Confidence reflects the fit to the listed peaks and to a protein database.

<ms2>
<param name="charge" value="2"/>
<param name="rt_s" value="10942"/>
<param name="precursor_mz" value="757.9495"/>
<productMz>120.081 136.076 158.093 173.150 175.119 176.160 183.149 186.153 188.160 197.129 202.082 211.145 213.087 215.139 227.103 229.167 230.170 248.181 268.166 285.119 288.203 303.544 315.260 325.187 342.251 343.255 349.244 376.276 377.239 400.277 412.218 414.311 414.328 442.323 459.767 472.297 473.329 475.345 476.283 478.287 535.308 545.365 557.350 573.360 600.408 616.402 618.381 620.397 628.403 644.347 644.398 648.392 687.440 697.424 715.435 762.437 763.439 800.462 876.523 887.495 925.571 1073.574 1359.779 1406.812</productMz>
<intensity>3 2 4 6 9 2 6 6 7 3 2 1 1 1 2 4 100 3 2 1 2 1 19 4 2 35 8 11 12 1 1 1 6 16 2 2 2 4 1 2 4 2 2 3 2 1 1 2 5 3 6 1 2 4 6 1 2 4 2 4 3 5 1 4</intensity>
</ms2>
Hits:
* [TMT6plex]-LVWSPINSTLR (confident)
Formula: C67[13C]4H116N17[15N]O18
Intensity explained: 63%
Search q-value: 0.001
Neutral mass: 1513.884 Da
Ion assignments: y1 +R (175.119); y2 +L (288.203); y4 +ST (476.283); y7 +PIN (800.462); y8 +S (887.495); y9 +W (1073.574); b1 +[TMT6plex]-L (343.255); b2 +V (442.323); b3 +W (628.403); b4 +S (715.435); b6 +PI (925.571); y1-NH3 (158.093); b4-H2O (697.424); a1 (315.260); a2 (414.328); a3 (600.408); a4 (687.440); int PIN (325.187); int SPIN (412.218); tag ion (230.170)

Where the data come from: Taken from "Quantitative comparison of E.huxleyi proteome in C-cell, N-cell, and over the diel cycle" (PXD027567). Organism(s): Emiliania huxleyi. The peptides come from proteins digested with trypsin. Instrument: Q Exactive HF; fragmentation: HCD.